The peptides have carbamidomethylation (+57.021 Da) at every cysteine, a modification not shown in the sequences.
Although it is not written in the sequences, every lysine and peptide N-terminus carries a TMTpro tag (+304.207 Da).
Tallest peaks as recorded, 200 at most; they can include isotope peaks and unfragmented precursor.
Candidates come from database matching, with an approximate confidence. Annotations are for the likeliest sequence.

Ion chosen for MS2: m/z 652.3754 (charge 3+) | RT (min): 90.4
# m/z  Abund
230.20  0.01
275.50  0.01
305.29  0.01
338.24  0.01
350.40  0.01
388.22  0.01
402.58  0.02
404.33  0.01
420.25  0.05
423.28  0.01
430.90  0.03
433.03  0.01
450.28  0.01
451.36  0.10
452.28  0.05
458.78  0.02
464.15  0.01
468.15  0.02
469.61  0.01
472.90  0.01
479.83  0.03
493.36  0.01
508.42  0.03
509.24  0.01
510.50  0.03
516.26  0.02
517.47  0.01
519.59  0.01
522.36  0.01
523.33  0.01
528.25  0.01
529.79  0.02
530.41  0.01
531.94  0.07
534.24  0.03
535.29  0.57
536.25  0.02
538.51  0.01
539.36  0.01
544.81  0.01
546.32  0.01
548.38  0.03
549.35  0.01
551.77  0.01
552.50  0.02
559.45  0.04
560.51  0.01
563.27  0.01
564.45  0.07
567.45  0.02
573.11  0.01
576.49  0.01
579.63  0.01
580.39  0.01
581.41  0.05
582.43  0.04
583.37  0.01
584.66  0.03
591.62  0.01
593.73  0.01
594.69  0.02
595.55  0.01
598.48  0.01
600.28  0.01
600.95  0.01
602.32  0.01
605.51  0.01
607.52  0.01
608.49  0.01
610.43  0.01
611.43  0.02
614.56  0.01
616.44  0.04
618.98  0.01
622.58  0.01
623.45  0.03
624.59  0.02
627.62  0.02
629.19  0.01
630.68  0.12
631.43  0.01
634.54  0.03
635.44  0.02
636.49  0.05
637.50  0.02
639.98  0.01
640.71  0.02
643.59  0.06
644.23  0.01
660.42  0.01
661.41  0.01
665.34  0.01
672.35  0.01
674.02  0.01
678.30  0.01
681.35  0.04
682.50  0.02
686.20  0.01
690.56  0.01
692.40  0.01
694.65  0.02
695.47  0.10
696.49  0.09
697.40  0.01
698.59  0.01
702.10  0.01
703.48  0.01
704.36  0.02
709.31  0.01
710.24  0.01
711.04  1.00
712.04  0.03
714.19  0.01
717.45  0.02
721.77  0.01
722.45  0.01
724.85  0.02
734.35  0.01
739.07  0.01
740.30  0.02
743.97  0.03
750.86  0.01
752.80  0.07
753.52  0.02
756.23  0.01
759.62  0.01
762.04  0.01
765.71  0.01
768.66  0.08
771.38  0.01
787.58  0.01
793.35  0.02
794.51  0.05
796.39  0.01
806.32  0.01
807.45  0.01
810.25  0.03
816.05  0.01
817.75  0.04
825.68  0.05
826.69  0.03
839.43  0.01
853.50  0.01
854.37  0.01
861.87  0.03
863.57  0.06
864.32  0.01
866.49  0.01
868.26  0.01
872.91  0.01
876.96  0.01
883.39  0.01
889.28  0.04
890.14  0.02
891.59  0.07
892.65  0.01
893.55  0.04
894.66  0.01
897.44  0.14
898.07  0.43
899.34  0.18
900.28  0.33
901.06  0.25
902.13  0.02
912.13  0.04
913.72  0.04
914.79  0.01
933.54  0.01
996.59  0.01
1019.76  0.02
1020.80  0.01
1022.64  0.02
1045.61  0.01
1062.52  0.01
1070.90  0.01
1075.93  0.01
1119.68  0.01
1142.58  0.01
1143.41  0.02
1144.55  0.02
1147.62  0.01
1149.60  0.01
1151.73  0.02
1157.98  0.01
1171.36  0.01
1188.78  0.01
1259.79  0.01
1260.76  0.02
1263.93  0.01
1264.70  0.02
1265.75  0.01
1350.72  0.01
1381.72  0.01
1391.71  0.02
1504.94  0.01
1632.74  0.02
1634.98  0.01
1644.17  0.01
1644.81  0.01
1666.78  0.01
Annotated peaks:
b1	420.25
y1	451.36
b6++	531.94
b2	535.29
b2 isotope	536.25
y2	564.45
b7++	581.41
b8++	630.68
y3	695.47
y9++	711.04
b10-H2O++	743.97
y10++	768.66
y4	794.51
y5	893.55
y5 isotope	894.66
y7	1151.73
b8	1260.76
Best hit: DDLREEVVMLK (0.99)
Modified residues: only the fixed ones
Calculated monoisotopic mass: 1954.1054 Da
Matched intensity: 36%
Bond coverage: 8 of 10
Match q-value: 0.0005
Protein match: Isoform 4 of Leucine-rich repeat flightless-interacting protein 1 (LRRFIP1, Q32MZ4-4)
Position in protein: 425-435
Taxon: Homo sapiens
Residues the ladder does not order: L3-R4

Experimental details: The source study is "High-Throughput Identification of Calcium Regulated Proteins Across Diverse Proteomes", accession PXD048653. In terms of species, the sample is from Homo sapiens. Sample details: strain: HEK293T; material: cell lysate, soluble fraction after heating; treatment: thermal gradient 42-62 °C (PISA); fraction: 2. Peptides were produced with trypsin as the protease. The measurements used Orbitrap Eclipse as the mass spectrometer and CID for fragmentation. MS2 resolution: low (0.5 m/z tolerance).